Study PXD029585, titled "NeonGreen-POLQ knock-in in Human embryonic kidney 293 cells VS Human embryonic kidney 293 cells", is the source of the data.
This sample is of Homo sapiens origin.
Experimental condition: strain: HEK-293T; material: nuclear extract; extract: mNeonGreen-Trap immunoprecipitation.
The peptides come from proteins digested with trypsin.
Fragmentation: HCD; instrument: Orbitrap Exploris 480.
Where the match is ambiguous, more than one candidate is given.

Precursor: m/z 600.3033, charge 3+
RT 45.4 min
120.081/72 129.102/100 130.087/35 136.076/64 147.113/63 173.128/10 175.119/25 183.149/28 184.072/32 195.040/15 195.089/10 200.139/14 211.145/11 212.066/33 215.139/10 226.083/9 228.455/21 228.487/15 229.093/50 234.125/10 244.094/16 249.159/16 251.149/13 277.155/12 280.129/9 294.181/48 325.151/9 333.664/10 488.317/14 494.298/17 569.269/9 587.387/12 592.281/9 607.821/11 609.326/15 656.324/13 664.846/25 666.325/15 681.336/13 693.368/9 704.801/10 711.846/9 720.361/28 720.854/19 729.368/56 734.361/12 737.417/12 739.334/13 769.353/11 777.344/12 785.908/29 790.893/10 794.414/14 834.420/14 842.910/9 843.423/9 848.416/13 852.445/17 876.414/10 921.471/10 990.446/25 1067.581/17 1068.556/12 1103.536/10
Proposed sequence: NNIENFSKDKDSIFK - almost certain, 99%
PTMs: none; Elemental formula: C79H123N21O27; Theoretical neutral mass: 1797.8897 Da; Precursor error: -0.9 ppm; Backbone bonds with an ion: 11 of 14; From protein: DEP domain-containing protein 1A (DEPDC1, Q5TB30); Taxon: Homo sapiens; Order taken from the database: S7-K8, S12-I13
Ions assigned: 129.10 is y1-H2O, 120.08 is F immonium, 147.11 is y1, 729.37 is y12^2, 229.09 is b2, 294.18 is y2, 130.09 is y1-NH3, 212.07 is b2-NH3, 785.91 is y13^2, 720.36 is y12-H2O^2, 664.85 is y11^2, 720.85 is y12-NH3^2, 852.45 is y7, 1067.58 is y9, 494.30 is y4, 244.09 is int. EN, 609.33 is y5, 737.42 is y6, 277.16 is y2-NH3, 607.82 is y10^2, 226.08 is int. EN-H2O, 325.15 is b3-NH3